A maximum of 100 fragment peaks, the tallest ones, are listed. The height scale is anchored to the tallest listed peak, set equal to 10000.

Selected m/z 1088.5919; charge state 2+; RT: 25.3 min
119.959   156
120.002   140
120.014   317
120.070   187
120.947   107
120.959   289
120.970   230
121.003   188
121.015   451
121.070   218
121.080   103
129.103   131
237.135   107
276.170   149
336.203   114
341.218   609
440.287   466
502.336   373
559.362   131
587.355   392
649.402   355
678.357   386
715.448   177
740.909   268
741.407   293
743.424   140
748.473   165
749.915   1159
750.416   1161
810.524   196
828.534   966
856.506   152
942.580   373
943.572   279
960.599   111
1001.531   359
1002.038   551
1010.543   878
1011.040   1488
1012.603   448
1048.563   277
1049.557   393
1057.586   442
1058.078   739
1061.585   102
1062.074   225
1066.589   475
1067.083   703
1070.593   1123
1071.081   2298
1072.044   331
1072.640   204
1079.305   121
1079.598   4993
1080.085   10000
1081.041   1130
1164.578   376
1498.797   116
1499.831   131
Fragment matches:
- y2, 276.170
- y6, 743.424
- y7, 856.506
- y8, 1012.603
- y13^2, 749.915
- b2, 237.135
- b3, 336.203
- b7, 678.357
- b11, 1049.557
- b12, 1164.578
- b19^2, 1001.531
- y13-18^2, 740.909
- y13-17^2, 741.407
- parent-18^2, 1079.598
- parent-17^2, 1080.085
- y13^2 isotope, 750.416
- b19^2 isotope, 1002.038
Likeliest peptide: VHVVGADGTGRDRIPAWITR
Confidence in the match: high
Could also be: n/a
Chemical formula: C95H154N32O27 | Precursor mass error: +1.4 ppm | Cleavages seen: 9 of 19 | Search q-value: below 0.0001 | Protein: 1,4-alpha-glucan branching enzyme (Amuc_1751, B2UML3) | Residues: 118-137 | Protein's organism: Akkermansia muciniphila | Observed mass: 2175.169 Da

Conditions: Organism of origin: Akkermansia muciniphila ATCC BAA-835. The sample: strain: MucT (ATCC BAA-835); material: cells; medium: basal medium; treatment: vehicle control; time: 21 h. Protein digestion was performed with trypsin. Spectra from Orbitrap Exploris 480, fragmentation method HCD.